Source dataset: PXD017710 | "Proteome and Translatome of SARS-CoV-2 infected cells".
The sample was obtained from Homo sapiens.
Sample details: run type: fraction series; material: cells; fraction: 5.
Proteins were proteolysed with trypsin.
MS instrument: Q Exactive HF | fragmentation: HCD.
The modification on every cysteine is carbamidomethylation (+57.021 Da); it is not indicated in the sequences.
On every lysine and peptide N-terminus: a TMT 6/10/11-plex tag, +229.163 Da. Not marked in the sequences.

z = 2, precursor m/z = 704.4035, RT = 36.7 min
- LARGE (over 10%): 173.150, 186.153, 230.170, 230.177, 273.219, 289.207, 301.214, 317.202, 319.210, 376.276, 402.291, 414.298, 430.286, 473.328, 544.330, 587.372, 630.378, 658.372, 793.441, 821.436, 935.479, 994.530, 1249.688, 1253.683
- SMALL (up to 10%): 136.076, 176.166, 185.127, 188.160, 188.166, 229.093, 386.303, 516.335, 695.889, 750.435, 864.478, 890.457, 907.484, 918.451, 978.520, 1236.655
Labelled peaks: 376.276: y1 +K | 473.328: y2 +P | 587.372: y3 +N | 750.435: y4 +Y | 864.478: y5 +N | 978.520: y6 +N | 317.202: b1 +S | 430.286: b2 +I | 544.330: b3 +N | 658.372: b4 +N | 821.436: b5 +Y | 935.479: b6 +N | 918.451: b6-NH3 | 289.207: a1 | 402.291: a2 | 516.335: a3 | 630.378: a4 | 793.441: a5 | 907.484: a6 | 695.889: p-NH3++ | 229.093: int(NN) | 136.076: imm. Y | 230.170: cleaved tag
Candidate peptides: {"SINNYNPK": "near certain, 99%"}
Mods: only the fixed ones
Formula: C57[13C]8H104N14[15N]2O18
Calculated monoisotopic mass: 1406.7924 Da
Precursor error: +0.1 ppm
Intensity explained: 71%
Organism: Homo sapiens
Neutral mass: 1406.792 Da
Order not fixed by the main ion series: none